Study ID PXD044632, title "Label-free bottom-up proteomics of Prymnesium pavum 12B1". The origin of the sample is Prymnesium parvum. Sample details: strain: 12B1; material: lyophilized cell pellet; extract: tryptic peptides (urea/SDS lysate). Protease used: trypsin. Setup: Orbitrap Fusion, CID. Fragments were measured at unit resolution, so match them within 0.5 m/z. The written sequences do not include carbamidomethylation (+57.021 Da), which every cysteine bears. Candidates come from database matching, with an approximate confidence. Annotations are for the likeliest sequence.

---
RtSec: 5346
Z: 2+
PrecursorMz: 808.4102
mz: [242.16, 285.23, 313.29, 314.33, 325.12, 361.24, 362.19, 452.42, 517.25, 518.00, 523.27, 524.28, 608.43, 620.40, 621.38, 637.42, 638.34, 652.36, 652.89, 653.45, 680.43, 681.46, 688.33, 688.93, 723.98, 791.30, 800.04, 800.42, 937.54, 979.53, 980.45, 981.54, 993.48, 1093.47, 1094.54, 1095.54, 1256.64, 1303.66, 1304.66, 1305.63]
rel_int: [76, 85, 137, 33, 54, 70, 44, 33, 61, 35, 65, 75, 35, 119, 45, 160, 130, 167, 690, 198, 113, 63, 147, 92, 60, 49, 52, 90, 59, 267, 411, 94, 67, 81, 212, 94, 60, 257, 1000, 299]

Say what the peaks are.
361.24 y(2) +WR, 517.25 y(4) +GV, 680.43 y(5) +Y, 979.53 y(8) +PSD, 1093.47 y(9) +N, 1303.66 y(11) +PI, 652.36 y(11)^2, 688.33 y(12)^2 +A, 242.16 b(3) +VAA, 313.29 b(4) +A, 523.27 b(6) +PI, 637.42 b(7) +N, 620.40 b(7)-17, 285.23 a(4), 621.38 b(7)-17 13C, 681.46 y(5) 13C

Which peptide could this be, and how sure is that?
1) VAAAPINPSDYGVWR, 0.99